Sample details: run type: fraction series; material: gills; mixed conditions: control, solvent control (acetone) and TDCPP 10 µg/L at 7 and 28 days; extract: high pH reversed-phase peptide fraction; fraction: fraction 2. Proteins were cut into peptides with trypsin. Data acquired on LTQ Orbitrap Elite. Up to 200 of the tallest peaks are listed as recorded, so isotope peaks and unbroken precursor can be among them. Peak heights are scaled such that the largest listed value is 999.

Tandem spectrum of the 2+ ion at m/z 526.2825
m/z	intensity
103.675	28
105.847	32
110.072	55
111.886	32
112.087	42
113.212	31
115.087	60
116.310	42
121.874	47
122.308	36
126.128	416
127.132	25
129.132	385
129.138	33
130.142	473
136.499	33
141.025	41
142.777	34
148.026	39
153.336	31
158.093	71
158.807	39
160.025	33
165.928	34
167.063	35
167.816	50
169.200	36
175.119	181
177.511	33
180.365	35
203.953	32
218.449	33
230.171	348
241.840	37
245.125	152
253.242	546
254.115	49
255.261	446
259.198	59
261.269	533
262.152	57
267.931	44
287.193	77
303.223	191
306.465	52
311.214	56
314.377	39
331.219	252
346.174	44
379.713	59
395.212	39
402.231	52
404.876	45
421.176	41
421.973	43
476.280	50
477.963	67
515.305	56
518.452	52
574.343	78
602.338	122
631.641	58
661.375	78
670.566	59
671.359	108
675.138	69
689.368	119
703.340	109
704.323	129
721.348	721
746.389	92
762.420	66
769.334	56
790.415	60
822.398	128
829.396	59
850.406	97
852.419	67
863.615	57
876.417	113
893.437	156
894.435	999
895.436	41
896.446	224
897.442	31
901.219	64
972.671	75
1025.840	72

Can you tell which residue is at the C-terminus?
Arginine (R)

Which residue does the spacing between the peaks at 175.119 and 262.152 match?
The observed gap, 87.033, agrees with the residue mass of serine (S), 87.032.

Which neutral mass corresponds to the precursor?
1050.550 Da = 2 × (m/z − 1.00728).

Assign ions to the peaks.
175.119 [y1 +R], 262.152 [y2 +S], 721.348 [y7], 331.219 [b1 +[+229.1629]-T], 515.305 [b3 +PS], 602.338 [b4 +S], 689.368 [b5 +S], 790.415 [b6 +T], 158.093 [y1-NH3], 245.125 [y2-NH3], 346.174 [y3-NH3], 703.340 [y7-H2O], 704.323 [y7-NH3], 671.359 [b5-H2O], 303.223 [a1], 574.343 [a4], 661.375 [a5], 762.420 [a6], 112.087 [Imm-R-NH3], 230.171 [tag ion], 126.128 [reporter], 127.132 [reporter], 129.132 [reporter], 129.138 [reporter], 130.142 [reporter]

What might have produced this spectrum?
[+229.1629]-TPSSSTSR
Match probability: 0.95
Next best: none

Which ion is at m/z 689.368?
m/z 689.368 is assigned as b5, that is, the first 5 residues (TPSSS), charge 1+.

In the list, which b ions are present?
b1, b3, b4, b5 and b6.